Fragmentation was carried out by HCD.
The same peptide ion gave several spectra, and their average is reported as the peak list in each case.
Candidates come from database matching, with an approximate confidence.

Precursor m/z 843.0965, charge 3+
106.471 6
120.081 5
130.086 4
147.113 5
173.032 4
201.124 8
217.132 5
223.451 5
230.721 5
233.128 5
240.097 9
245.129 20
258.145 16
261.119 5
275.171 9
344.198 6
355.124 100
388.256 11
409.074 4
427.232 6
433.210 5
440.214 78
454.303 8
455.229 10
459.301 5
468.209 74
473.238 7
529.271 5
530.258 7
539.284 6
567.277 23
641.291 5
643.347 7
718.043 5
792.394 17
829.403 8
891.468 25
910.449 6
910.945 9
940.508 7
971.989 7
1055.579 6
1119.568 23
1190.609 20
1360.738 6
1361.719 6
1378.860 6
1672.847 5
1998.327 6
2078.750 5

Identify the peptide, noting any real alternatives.
1. E(-18.01)QDLVQPFVEGLADIVDM(+15.99)AAIQK - 99%

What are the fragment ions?
147.113: y1; 275.171: y2; 388.256: y3; 891.468: y8; 1119.568: y10; 1190.609: y11; 240.097: b2; 355.124: b3; 468.209: b4; 567.277: b5; 792.394: b7; 130.086: y1-NH3; 258.145: y2-NH3; 1055.579: y10-CH4SO; 643.347: y12-H2O++; 971.989: y18-H2O++; 440.214: a4; 539.284: a5; 217.132: internal PF-CO; 245.129: internal PF; 344.198: internal PFV; 433.210: internal FVEG; 473.238: internal PFVE; 530.258: internal PFVEG; 120.081: imm. F

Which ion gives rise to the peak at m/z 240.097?
m/z 240.097 = b2; the first 2 residues (EQ), charge 1+.

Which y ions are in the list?
y1, y2, y3, y8, y10 and y11.